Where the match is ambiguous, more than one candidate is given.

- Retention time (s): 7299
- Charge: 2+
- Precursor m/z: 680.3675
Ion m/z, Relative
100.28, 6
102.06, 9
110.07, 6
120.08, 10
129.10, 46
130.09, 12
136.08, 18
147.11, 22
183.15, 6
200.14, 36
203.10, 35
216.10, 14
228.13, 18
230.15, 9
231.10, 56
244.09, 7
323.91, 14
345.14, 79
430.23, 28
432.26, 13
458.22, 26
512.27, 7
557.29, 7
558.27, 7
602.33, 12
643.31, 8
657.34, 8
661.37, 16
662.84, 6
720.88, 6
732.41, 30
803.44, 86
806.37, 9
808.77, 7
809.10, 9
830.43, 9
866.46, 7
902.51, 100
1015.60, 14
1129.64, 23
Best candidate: TENIVAATQWVK (99%)
Modified residues: none | Bonds covered: 8 of 11 | Precursor neutral mass: 1358.720 Da | Stretches of unproven order: T1-E2, T8-Q9, W10-V11
Annotation:
102.06: imm(E)
129.10: y1-H2O
130.09: y1-NH3
147.11: y1
200.14: internal NI-CO
203.10: a2
216.10: internal EN-CO
228.13: internal NI
231.10: b2
244.09: internal EN
345.14: b3
430.23: a4
432.26: y3
458.22: b4
557.29: b5
661.37: y5
732.41: y6
803.44: y7
902.51: y8
1015.60: y9
1129.64: y10

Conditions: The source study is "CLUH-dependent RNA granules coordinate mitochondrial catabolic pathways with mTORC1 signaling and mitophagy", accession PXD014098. Material from Mus musculus was analysed. Sample conditions: material: primary hepatocytes; genotype: liver-specific Cluh knockout. Protease used: trypsin. The spectra come from Q Exactive, and fragmentation was by HCD.